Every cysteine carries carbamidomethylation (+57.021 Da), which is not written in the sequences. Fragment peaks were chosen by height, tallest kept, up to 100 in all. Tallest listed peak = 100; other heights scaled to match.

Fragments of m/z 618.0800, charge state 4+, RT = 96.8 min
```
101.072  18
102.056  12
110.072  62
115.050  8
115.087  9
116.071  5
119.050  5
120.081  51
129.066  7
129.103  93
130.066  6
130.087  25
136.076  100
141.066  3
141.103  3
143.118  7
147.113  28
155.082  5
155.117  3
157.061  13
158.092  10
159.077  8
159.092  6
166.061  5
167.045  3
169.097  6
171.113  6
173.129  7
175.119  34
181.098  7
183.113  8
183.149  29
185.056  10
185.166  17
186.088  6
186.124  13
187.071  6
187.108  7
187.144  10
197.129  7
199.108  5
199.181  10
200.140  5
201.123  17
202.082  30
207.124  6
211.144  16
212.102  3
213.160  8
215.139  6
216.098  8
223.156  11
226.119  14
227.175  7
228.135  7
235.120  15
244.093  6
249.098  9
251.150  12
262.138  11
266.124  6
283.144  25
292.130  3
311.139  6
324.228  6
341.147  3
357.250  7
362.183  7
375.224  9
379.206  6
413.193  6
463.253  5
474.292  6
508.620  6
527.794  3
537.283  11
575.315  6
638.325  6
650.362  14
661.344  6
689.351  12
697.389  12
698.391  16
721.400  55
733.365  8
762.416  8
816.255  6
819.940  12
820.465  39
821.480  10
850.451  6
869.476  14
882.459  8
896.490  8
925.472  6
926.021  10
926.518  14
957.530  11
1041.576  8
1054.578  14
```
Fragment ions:
101.072 immonium Q
110.072 immonium H
120.081 immonium F
136.076 immonium Y
158.092 y1-NH3
175.119 y1
283.144 a2
311.139 b2
413.193 int. FQH
527.794 y9(2+)
537.283 y4
650.362 y5
661.344 a5
689.351 b5
721.400 y6
733.365 y13-NH3(2+)
820.465 y7
882.459 y16-NH3(2+)
957.530 y8
1054.578 y9
Suggested sequence: YFQHLLGKQADNPHVALYQAR
Match confidence: probable
Modified residues: none; Chemical formula: C113H169N33O30; Calculated monoisotopic mass: 2468.2713 Da; Residues the ladder does not order: Y1-F2, Q3-L5, L6-N12, Y18-A20

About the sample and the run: The sample analysed here came from Homo sapiens. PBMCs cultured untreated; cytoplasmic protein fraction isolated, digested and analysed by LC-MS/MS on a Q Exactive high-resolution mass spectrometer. The proteins underwent trypsin digestion. Peptide fragmentation: HCD.